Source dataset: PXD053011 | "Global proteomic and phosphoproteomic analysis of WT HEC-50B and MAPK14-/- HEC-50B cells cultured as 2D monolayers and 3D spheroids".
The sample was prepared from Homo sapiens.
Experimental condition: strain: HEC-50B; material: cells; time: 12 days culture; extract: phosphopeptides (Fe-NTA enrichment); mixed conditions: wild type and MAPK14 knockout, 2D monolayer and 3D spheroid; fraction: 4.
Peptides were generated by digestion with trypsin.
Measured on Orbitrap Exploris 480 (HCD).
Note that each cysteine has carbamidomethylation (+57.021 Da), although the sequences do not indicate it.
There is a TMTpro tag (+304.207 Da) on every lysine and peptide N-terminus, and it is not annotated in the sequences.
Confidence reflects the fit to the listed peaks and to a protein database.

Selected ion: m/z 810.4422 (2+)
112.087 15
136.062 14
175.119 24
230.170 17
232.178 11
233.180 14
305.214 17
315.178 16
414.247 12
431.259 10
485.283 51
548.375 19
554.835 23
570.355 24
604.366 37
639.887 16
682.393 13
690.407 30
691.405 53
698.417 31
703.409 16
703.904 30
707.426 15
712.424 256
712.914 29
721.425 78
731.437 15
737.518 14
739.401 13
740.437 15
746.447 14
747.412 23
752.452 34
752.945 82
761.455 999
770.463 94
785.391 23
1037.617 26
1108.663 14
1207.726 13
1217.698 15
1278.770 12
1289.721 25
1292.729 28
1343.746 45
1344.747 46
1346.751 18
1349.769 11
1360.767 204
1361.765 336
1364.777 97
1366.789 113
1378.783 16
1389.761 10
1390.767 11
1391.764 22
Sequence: KGNEAVAS[Phospho]R
Assignment confidence: confident
Monoisotopic mass: 1618.8689 Da
Intensity explained: 40%
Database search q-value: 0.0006
Source protein: Golgi membrane protein 1 (GOLM1, Q8NBJ4)
Organism: Homo sapiens
Identified fragments:
- 112.087: imm. R-NH3
- 175.119: y1
- 305.214: intact tag
- 315.178: y3-H3PO4
- 414.247: y4-H3PO4
- 485.283: y5-H3PO4
- 554.835: b5^2
- 604.366: b6^2
- 639.887: b7^2
- 737.518: b1
- 761.455: prec-H3PO4^2
- 785.391: y8-H3PO4
- 1037.617: b4
- 1108.663: b5
- 1207.726: b6
- 1278.770: b7